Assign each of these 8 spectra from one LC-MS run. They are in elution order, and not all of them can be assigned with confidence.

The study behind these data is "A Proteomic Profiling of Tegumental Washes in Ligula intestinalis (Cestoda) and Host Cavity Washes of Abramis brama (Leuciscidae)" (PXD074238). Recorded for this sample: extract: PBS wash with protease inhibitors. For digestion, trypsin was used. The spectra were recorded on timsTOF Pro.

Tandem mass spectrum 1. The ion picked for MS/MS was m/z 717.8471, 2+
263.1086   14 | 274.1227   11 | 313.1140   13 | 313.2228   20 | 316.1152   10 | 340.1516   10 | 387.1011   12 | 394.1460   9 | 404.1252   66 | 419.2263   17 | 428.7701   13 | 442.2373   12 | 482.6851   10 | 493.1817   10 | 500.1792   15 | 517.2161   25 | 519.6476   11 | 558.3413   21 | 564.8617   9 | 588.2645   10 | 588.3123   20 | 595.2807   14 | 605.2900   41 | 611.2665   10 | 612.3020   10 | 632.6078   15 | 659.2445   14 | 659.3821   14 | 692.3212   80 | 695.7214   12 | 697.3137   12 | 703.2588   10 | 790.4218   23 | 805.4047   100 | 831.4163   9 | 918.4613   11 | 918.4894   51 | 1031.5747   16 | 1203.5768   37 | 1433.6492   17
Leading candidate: DQC(+57.02)ILISGESGAGK
Posterior probability: 90%
Other candidates: none close
Elemental formula: C58H99N17O23S
Precursor mass error: -1.7 ppm
Explained intensity: 50%
Cleavages seen: 6 of 13
Explained peaks:
263.1086   14 ? | 274.1227   11 int C(+57.02)I | 313.1140   13 ? | 313.2228   20 ? | 316.1152   10 ? | 340.1516   10 ? | 387.1011   12 b3-NH3 | 394.1460   9 ? | 404.1252   66 b3 | 419.2263   17 y5 | 428.7701   13 ? | 442.2373   12 ? | 482.6851   10 ? | 493.1817   10 ? | 500.1792   15 b4-NH3 | 517.2161   25 ? | 519.6476   11 ? | 558.3413   21 ? | 564.8617   9 ? | 588.2645   10 y7-NH3 | 588.3123   20 ? | 595.2807   14 ? | 605.2900   41 y7 | 611.2665   10 ? | 612.3020   10 ? | 632.6078   15 ? | 659.2445   14 ? | 659.3821   14 ? | 692.3212   80 y8 | 695.7214   12 ? | 697.3137   12 ? | 703.2588   10 ? | 790.4218   23 ? | 805.4047   100 y9 | 831.4163   9 ? | 918.4613   11 ? | 918.4894   51 y10 | 1031.5747   16 y11 | 1203.5768   37 ? | 1433.6492   17 ?

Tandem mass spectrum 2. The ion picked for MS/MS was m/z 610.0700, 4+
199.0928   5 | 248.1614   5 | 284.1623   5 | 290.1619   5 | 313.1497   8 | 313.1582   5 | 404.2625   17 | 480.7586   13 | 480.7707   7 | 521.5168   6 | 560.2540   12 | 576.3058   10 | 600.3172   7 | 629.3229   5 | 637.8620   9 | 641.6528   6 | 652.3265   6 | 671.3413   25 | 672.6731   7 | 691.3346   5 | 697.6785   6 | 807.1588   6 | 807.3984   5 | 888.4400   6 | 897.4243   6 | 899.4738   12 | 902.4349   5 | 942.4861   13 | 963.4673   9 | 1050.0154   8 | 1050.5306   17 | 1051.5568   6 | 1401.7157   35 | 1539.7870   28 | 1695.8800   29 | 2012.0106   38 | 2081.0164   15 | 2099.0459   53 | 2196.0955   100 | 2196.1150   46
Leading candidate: AAVPSGASTGVHEALELRDGDKTR
Posterior probability: 90%
Other candidates: none close
Elemental formula: C101H169N33O37
Precursor mass error: +6.2 ppm
Explained intensity: 60%
Cleavages seen: 11 of 23
Explained peaks:
199.0928   5 ? | 248.1614   5 ? | 284.1623   5 int VPS | 290.1619   5 ? | 313.1497   8 int PSGA | 313.1582   5 ? | 404.2625   17 y3 | 480.7586   13 ? | 480.7707   7 y8^2 | 521.5168   6 ? | 560.2540   12 ? | 576.3058   10 y5 | 600.3172   7 ? | 629.3229   5 ? | 637.8620   9 ? | 641.6528   6 ? | 652.3265   6 y18^3 | 671.3413   25 y19^3 | 672.6731   7 ? | 691.3346   5 y6 | 697.6785   6 ? | 807.1588   6 ? | 807.3984   5 ? | 888.4400   6 ? | 897.4243   6 ? | 899.4738   12 ? | 902.4349   5 ? | 942.4861   13 y17^2 | 963.4673   9 ? | 1050.0154   8 y20^2 | 1050.5306   17 ? | 1051.5568   6 ? | 1401.7157   35 ? | 1539.7870   28 y13 | 1695.8800   29 y15 | 2012.0106   38 y19 | 2081.0164   15 y20-H2O | 2099.0459   53 y20 | 2196.0955   100 y21 | 2196.1150   46 ?

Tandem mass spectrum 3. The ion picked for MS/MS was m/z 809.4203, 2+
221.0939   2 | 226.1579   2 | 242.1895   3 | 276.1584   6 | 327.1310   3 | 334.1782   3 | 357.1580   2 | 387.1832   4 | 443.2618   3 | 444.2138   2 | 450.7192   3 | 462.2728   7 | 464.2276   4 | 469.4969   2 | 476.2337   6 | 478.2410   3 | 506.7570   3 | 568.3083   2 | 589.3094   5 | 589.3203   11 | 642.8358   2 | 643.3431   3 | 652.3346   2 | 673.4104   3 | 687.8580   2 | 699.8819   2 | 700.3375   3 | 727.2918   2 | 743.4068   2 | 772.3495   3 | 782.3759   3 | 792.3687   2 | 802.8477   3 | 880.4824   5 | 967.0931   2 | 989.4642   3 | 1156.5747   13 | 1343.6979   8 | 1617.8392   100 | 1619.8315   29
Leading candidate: YGLKPNDQILAEEK
Posterior probability: 90%
Other candidates: none close
Elemental formula: C72H116N18O24
Precursor mass error: -9.2 ppm
Explained intensity: 23%
Cleavages seen: 6 of 13
Explained peaks:
221.0939   2 b2 | 226.1579   2 ? | 242.1895   3 ? | 276.1584   6 y2 | 327.1310   3 int PND | 334.1782   3 b3 | 357.1580   2 ? | 387.1832   4 y3-H2O | 443.2618   3 ? | 444.2138   2 ? | 450.7192   3 ? | 462.2728   7 b4 | 464.2276   4 ? | 469.4969   2 ? | 476.2337   6 y4 | 478.2410   3 ? | 506.7570   3 b9-NH3^2 | 568.3083   2 ? | 589.3094   5 ? | 589.3203   11 y5 | 642.8358   2 y11^2 | 643.3431   3 y11^2+i | 652.3346   2 ? | 673.4104   3 ? | 687.8580   2 ? | 699.8819   2 ? | 700.3375   3 ? | 727.2918   2 ? | 743.4068   2 ? | 772.3495   3 ? | 782.3759   3 ? | 792.3687   2 ? | 802.8477   3 ? | 880.4824   5 ? | 967.0931   2 ? | 989.4642   3 ? | 1156.5747   13 y10 | 1343.6979   8 ? | 1617.8392   100 ? | 1619.8315   29 ?

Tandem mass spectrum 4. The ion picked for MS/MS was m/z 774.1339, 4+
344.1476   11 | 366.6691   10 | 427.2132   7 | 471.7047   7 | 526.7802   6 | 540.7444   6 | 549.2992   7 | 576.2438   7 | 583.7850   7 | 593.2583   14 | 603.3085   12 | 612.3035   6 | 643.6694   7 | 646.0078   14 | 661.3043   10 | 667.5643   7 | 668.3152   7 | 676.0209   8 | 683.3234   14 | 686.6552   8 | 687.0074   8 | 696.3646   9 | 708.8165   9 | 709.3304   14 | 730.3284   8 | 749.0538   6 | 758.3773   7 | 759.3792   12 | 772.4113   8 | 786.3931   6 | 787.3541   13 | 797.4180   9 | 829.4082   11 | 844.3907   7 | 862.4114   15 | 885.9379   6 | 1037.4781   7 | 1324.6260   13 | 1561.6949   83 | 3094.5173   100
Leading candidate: ALSDHHVYLEGTLLKPNM(+15.99)VTAGHAC(+57.02)SQK
Posterior probability: 90%
Other candidates: none close
Elemental formula: C133H213N39O42S2
Precursor mass error: -3.4 ppm
Explained intensity: 15%
Cleavages seen: 7 of 27
Explained peaks:
344.1476   11 ? | 366.6691   10 ? | 427.2132   7 ? | 471.7047   7 y9-NH3^2 | 526.7802   6 ? | 540.7444   6 ? | 549.2992   7 ? | 576.2438   7 y5-NH3 | 583.7850   7 ? | 593.2583   14 ? | 603.3085   12 ? | 612.3035   6 ? | 643.6694   7 y18^3 | 646.0078   14 ? | 661.3043   10 b6 | 667.5643   7 ? | 668.3152   7 ? | 676.0209   8 ? | 683.3234   14 ? | 686.6552   8 ? | 687.0074   8 ? | 696.3646   9 ? | 708.8165   9 y13^2 | 709.3304   14 ? | 730.3284   8 y6 | 749.0538   6 ? | 758.3773   7 ? | 759.3792   12 ? | 772.4113   8 ? | 786.3931   6 ? | 787.3541   13 y7 | 797.4180   9 ? | 829.4082   11 y15^2 | 844.3907   7 ? | 862.4114   15 ? | 885.9379   6 y16^2 | 1037.4781   7 ? | 1324.6260   13 ? | 1561.6949   83 ? | 3094.5173   100 ?

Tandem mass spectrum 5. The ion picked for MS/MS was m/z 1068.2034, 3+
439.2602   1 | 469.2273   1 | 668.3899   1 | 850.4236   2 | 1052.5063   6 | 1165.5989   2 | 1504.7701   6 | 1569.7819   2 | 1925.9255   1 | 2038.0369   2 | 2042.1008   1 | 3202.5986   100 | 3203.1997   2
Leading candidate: YASIC(+57.02)QMHGIVPIVEPEILPDGDHDLKR
Posterior probability: 60%
Other candidates: none close
Explained peaks:
439.2602   1 ? | 469.2273   1 y8-H2O^2 | 668.3899   1 y5 | 850.4236   2 ? | 1052.5063   6 y9 | 1165.5989   2 y10 | 1504.7701   6 y13 | 1569.7819   2 b14 | 1925.9255   1 ? | 2038.0369   2 b18 | 2042.1008   1 y18 | 3202.5986   100 prec | 3203.1997   2 ?

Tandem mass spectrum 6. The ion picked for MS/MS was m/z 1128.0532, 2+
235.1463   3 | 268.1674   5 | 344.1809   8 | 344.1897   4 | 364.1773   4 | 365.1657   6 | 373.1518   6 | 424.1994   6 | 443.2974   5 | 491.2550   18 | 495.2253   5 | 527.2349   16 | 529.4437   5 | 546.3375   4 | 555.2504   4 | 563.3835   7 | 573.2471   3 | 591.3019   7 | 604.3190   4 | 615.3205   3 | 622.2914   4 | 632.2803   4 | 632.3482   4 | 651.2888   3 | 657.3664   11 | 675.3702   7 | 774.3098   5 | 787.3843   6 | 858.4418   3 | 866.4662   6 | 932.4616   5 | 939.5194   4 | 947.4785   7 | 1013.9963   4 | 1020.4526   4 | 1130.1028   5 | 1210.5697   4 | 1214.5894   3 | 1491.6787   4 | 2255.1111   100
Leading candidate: TELFIAAEGIHTGQFIYC(+57.02)GK
Posterior probability: 90%
Other candidates: none close
Elemental formula: C103H155N25O30S
Precursor mass error: -7.7 ppm
Explained intensity: 59%
Cleavages seen: 7 of 19
Explained peaks:
235.1463   3 ? | 268.1674   5 ? | 344.1809   8 b3 | 344.1897   4 ? | 364.1773   4 ? | 365.1657   6 ? | 373.1518   6 ? | 424.1994   6 ? | 443.2974   5 ? | 491.2550   18 b4 | 495.2253   5 ? | 527.2349   16 y4 | 529.4437   5 ? | 546.3375   4 ? | 555.2504   4 ? | 563.3835   7 ? | 573.2471   3 ? | 591.3019   7 ? | 604.3190   4 ? | 615.3205   3 ? | 622.2914   4 ? | 632.2803   4 ? | 632.3482   4 ? | 651.2888   3 ? | 657.3664   11 b6-H2O | 675.3702   7 b6 | 774.3098   5 ? | 787.3843   6 y6 | 858.4418   3 ? | 866.4662   6 ? | 932.4616   5 b9 | 939.5194   4 ? | 947.4785   7 y17-H2O^2 | 1013.9963   4 ? | 1020.4526   4 ? | 1130.1028   5 ? | 1210.5697   4 y10 | 1214.5894   3 ? | 1491.6787   4 y13-H2O | 2255.1111   100 prec

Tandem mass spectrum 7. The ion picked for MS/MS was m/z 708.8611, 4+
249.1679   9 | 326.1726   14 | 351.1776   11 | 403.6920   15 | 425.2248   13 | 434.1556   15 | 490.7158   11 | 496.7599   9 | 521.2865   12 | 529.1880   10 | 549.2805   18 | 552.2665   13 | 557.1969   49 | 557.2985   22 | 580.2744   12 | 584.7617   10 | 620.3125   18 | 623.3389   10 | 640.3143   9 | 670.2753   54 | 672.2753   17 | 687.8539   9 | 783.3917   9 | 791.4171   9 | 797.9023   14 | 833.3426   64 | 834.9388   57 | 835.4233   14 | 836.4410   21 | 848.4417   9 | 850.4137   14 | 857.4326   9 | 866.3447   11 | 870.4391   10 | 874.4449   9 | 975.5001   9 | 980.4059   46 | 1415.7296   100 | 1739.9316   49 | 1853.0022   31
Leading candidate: VHC(+57.02)C(+57.02)LYFIAPSGHGLKPLDIEFMK
Posterior probability: 90%
Other candidates: none close
Elemental formula: C130H198N32O33S3
Precursor mass error: +6.8 ppm
Explained intensity: 52%
Cleavages seen: 8 of 23
Explained peaks:
249.1679   9 ? | 326.1726   14 int PLD | 351.1776   11 ? | 403.6920   15 ? | 425.2248   13 y3 | 434.1556   15 int C(+57.02)C(+57.02)L | 490.7158   11 b7^2 | 496.7599   9 y8^2 | 521.2865   12 ? | 529.1880   10 ? | 549.2805   18 int PSGHGL | 552.2665   13 ? | 557.1969   49 b4 | 557.2985   22 ? | 580.2744   12 ? | 584.7617   10 ? | 620.3125   18 ? | 623.3389   10 ? | 640.3143   9 ? | 670.2753   54 b5 | 672.2753   17 ? | 687.8539   9 ? | 783.3917   9 ? | 791.4171   9 ? | 797.9023   14 ? | 833.3426   64 b6 | 834.9388   57 y15^2 | 835.4233   14 ? | 836.4410   21 ? | 848.4417   9 ? | 850.4137   14 ? | 857.4326   9 ? | 866.3447   11 ? | 870.4391   10 ? | 874.4449   9 ? | 975.5001   9 y8-NH3 | 980.4059   46 b7 | 1415.7296   100 ? | 1739.9316   49 y16 | 1853.0022   31 y17

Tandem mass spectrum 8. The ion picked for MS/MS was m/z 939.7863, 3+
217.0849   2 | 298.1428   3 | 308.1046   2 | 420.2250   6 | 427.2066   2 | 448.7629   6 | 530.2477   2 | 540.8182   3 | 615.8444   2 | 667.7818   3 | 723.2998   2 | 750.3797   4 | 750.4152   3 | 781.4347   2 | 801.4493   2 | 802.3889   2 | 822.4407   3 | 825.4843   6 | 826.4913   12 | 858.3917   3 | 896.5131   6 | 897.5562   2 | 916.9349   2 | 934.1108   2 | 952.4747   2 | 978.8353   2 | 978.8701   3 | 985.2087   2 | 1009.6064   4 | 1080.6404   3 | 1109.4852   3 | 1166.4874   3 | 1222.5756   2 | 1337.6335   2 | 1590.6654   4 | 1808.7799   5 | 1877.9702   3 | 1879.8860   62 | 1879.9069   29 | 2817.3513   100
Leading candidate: LSDVDRDGMLDDEEFALASHLIEVK
Posterior probability: 90%
Other candidates: none close
Elemental formula: C121H193N31O44S
Precursor mass error: -5.9 ppm
Explained intensity: 47%
Cleavages seen: 7 of 24
Explained peaks:
217.0849   2 ? | 298.1428   3 b3-H2O | 308.1046   2 ? | 420.2250   6 ? | 427.2066   2 ? | 448.7629   6 y8^2 | 530.2477   2 b5 | 540.8182   3 y10^2 | 615.8444   2 ? | 667.7818   3 ? | 723.2998   2 ? | 750.3797   4 ? | 750.4152   3 ? | 781.4347   2 ? | 801.4493   2 ? | 802.3889   2 ? | 822.4407   3 ? | 825.4843   6 y7 | 826.4913   12 ? | 858.3917   3 b8 | 896.5131   6 y8 | 897.5562   2 ? | 916.9349   2 ? | 934.1108   2 prec-NH3^3 | 952.4747   2 ? | 978.8353   2 ? | 978.8701   3 ? | 985.2087   2 ? | 1009.6064   4 y9 | 1080.6404   3 y10 | 1109.4852   3 ? | 1166.4874   3 ? | 1222.5756   2 ? | 1337.6335   2 ? | 1590.6654   4 b14 | 1808.7799   5 b16 | 1877.9702   3 ? | 1879.8860   62 ? | 1879.9069   29 ? | 2817.3513   100 prec